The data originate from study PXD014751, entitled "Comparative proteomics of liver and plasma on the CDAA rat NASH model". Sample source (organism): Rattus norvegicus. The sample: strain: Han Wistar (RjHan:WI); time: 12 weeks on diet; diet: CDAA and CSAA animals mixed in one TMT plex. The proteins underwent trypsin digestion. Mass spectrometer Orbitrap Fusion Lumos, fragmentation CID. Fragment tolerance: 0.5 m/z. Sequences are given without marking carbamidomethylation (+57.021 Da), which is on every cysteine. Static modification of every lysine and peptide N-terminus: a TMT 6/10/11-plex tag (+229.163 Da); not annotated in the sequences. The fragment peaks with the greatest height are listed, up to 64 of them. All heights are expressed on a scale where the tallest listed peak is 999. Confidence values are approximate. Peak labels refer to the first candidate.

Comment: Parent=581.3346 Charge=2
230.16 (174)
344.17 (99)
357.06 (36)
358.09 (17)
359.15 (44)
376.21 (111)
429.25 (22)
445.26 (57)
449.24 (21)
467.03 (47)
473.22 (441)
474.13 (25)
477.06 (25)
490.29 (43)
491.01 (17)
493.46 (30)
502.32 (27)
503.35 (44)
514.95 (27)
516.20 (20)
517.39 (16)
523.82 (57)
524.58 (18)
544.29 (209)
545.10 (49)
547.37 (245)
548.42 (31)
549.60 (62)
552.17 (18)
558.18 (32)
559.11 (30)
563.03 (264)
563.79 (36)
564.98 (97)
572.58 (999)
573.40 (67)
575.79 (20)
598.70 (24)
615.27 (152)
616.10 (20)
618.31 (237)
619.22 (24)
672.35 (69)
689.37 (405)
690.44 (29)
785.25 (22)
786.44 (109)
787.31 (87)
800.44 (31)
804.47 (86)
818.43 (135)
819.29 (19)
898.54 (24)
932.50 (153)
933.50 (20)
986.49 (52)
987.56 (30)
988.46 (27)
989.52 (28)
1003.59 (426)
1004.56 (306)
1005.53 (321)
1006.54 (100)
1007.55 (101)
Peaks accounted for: 376.21 is y1 +K | 490.29 is y2 +N | 547.37 is y3 +G | 618.31 is y4 +A | 689.37 is y5 +A | 818.43 is y6 +E | 344.17 is b1 +N | 473.22 is b2 +E | 544.29 is b3 +A | 615.27 is b4 +A | 786.44 is b6 +GN | 359.15 is y1-17 | 800.44 is y6-18 | 445.26 is a2 | 516.20 is a3 | 572.58 is parent-18^2 | 474.13 is b2 isotope | 545.10 is b3 isotope | 548.42 is y3 isotope | 616.10 is b4 isotope | 619.22 is y4 isotope | 690.44 is y5 isotope | 819.29 is y6 isotope
Match: NEAAGNK
Chance of being right: 99%
Mods: only the fixed ones; Elemental formula: C43[13C]8H86N12[15N]2O16; Mass error: -0.8 ppm; Share of listed intensity explained: 53%; Cleavages seen: 6 of 6; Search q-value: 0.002; Precursor neutral mass: 1160.655 Da